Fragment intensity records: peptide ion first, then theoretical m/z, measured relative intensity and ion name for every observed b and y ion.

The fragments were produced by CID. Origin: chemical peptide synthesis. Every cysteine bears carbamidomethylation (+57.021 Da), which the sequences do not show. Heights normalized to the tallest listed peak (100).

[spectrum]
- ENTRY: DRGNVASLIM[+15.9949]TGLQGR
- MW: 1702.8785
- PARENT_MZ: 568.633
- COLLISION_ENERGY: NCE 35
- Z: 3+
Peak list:
175.119 3 "y1"
222.104 1 "b4^2+"
232.140 33 "y2"
237.145 1 "y4^2+"
272.135 2 "b2"
307.156 5 "b6^2+"
316.180 11 "y6^2+"
329.157 1 "b3"
350.672 4 "b7^2+"
360.199 32 "y3"
389.697 37 "y7^2+"
407.214 46 "b8^2+"
443.200 2 "b4"
446.239 33 "y8^2+"
463.756 100 "b9^2+"
473.283 34 "y4"
502.781 22 "y9^2+"
530.305 59 "y5"
537.274 63 "b10^2+"
542.268 18 "b5"
546.298 37 "y10^2+"
587.798 44 "b11^2+"
613.305 16 "b6"
616.309 36 "b12^2+"
631.350 53 "y12^2+"
631.352 53 "y6"
672.851 59 "b13^2+"
688.372 3 "y13^2+"
700.337 17 "b7"
716.882 8 "y14^2+"
736.880 99 "b14^2+"
765.391 18 "b15^2+"
778.388 88 "y7"
794.933 5 "y15^2+"
813.421 64 "b8"
891.472 18 "y8"
926.505 21 "b9"
1004.556 2 "y9"
1073.541 7 "b10"
1091.588 2 "y10"
1174.589 1 "b11"
1231.610 1 "b12"

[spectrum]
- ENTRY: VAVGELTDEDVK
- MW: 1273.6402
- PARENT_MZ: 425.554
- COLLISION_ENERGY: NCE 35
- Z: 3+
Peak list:
147.113 3 "y1"
171.113 63 "b2"
181.108 1 "y3^2+"
246.181 100 "y2"
270.181 7 "b3"
303.142 1 "y5^2+"
327.203 1 "b4"
353.666 2 "y6^2+"
361.208 1 "y3"
410.208 3 "y7^2+"
456.245 5 "b5"
474.730 1 "y8^2+"
490.251 3 "y4"
503.240 1 "y9^2+"
552.775 3 "y10^2+"
569.329 1 "b6"
588.293 5 "y11^2+"
605.278 2 "y5"
670.377 1 "b7"
706.325 1 "y6"
785.404 1 "b8"
819.409 1 "y7"
914.447 1 "b9"
1005.474 1 "y9"
1029.474 1 "b10"

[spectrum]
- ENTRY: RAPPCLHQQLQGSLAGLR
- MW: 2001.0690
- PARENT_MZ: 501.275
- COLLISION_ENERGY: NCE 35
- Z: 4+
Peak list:
163.103 1 "b3^2+"
173.116 2 "y3^2+"
175.119 3 "y1"
208.634 2 "y4^2+"
228.146 2 "b2"
265.176 7 "y5^2+"
278.146 2 "b7^3+"
288.203 6 "y2"
291.644 1 "b5^2+"
308.692 5 "y6^2+"
320.833 1 "b8^3+"
325.198 1 "b3"
337.203 5 "y7^2+"
345.224 85 "y3"
348.187 1 "b6^2+"
363.519 5 "b9^3+"
401.213 28 "b10^3+"
401.233 28 "y8^2+"
416.262 100 "y4"
422.251 4 "b4"
436.577 4 "y12^3+"
443.900 51 "b11^3+"
480.745 19 "b8^2+"
521.804 4 "y10^2+"
527.616 5 "y14^3+"
529.612 61 "b14^3+"
544.775 56 "b9^2+"
572.298 10 "b16^3+"
582.282 7 "b5"
585.833 4 "y11^2+"
592.318 6 "y16^3+"
601.317 45 "b10^2+"
616.378 11 "y6"
654.363 3 "y12^2+"
665.346 32 "b11^2+"
673.399 36 "y7"
693.857 16 "b12^2+"
695.366 11 "b6"
710.905 2 "y13^2+"
737.373 40 "b13^2+"
793.915 18 "b14^2+"
801.458 6 "y8"
829.433 1 "b15^2+"
832.425 1 "b7"
839.446 1 "y15^2+"
857.944 2 "b16^2+"
914.486 1 "b17^2+"
914.542 1 "y9"

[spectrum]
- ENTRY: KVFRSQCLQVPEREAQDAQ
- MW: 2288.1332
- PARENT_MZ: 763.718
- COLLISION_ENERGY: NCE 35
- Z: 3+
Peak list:
218.114 1 "y2"
228.171 1 "b2"
266.174 1 "b4^2+"
333.140 2 "y3"
373.719 1 "b6^2+"
375.239 1 "b3"
409.194 1 "y7^2+"
461.199 2 "y4"
510.276 3 "b8^2+"
522.241 9 "y9^2+"
531.340 1 "b4"
532.236 2 "y5"
571.775 2 "y10^2+"
574.306 18 "b9^2+"
618.372 4 "b5"
623.840 63 "b10^2+"
635.805 1 "y11^2+"
661.279 1 "y6"
672.366 2 "b11^2+"
692.347 2 "y12^2+"
736.888 4 "b12^2+"
746.431 16 "b6"
772.362 1 "y13^2+"
814.938 3 "b13^2+"
817.380 2 "y7"
879.459 7 "b14^2+"
879.907 7 "y15^2+"
906.461 1 "b7"
914.978 16 "b15^2+"
946.422 1 "y8"
979.007 26 "b16^2+"
1019.545 4 "b8"
1031.492 6 "y17^2+"
1036.521 36 "b17^2+"
1043.475 43 "y9"
1072.039 100 "b18^2+"
1081.026 5 "y18^2+"
1142.544 6 "y10"
1147.604 2 "b9"
1246.672 8 "b10"
1270.602 1 "y11"
1383.686 1 "y12"
1472.768 1 "b12"

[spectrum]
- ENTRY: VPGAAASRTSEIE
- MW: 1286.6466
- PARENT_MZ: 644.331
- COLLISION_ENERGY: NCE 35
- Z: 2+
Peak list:
197.128 1 "b2"
254.150 1 "b3"
261.145 7 "y2"
325.187 4 "b4"
355.701 1 "b8^2+"
390.187 1 "y3"
396.224 5 "b5"
406.225 1 "b9^2+"
446.722 1 "y8^2+"
449.741 1 "b10^2+"
467.261 4 "b6"
477.219 1 "y4"
482.241 1 "y9^2+"
514.262 35 "b11^2+"
546.270 1 "y11^2+"
554.293 1 "b7"
570.804 47 "b12^2+"
578.267 2 "y5"
594.796 100 "y12^2+"
710.394 5 "b8"
734.368 5 "y6"
811.442 4 "b9"
821.400 17 "y7"
892.437 23 "y8"
898.474 5 "b10"
963.474 24 "y9"
1027.517 25 "b11"
1034.511 4 "y10"
1091.533 21 "y11"
1140.601 6 "b12"
1188.585 3 "y12"